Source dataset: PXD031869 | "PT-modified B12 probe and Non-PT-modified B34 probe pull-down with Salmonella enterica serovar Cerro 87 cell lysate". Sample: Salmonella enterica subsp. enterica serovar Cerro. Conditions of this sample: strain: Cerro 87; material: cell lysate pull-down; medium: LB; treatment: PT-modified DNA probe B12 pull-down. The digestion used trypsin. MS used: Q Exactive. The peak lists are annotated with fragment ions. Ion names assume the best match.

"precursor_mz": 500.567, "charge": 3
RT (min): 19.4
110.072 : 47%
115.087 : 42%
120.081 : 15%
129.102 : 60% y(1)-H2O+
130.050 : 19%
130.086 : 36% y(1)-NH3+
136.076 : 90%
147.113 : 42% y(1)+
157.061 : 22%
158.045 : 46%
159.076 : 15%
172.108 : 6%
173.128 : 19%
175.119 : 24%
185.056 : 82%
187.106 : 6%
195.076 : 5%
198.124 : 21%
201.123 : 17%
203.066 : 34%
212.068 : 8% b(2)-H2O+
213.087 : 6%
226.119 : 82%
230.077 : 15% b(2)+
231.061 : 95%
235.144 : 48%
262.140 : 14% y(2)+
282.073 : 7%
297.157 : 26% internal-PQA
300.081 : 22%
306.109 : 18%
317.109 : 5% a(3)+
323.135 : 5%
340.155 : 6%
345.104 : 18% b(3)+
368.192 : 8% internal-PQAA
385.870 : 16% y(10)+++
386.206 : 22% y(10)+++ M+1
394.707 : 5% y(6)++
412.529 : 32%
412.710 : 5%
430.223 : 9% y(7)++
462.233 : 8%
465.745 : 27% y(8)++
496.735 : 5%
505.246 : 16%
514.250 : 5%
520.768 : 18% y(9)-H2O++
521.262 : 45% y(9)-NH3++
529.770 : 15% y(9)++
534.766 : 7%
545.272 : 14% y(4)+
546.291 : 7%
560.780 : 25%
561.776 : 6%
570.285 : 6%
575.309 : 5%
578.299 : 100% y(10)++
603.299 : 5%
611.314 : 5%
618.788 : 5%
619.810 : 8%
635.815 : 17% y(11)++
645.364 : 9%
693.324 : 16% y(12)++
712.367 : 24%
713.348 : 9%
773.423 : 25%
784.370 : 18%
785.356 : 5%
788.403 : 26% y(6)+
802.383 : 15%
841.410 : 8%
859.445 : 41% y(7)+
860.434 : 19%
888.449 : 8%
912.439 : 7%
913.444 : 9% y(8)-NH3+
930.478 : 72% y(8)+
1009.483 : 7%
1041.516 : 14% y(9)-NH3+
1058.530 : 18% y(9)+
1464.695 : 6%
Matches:
#1 NDN[Deamidated]PQAASRPWDK - confident, 98%
Modifications: deamidation on N3
Chemical formula: C63H94N20O23
Neutral mass: 1498.679 Da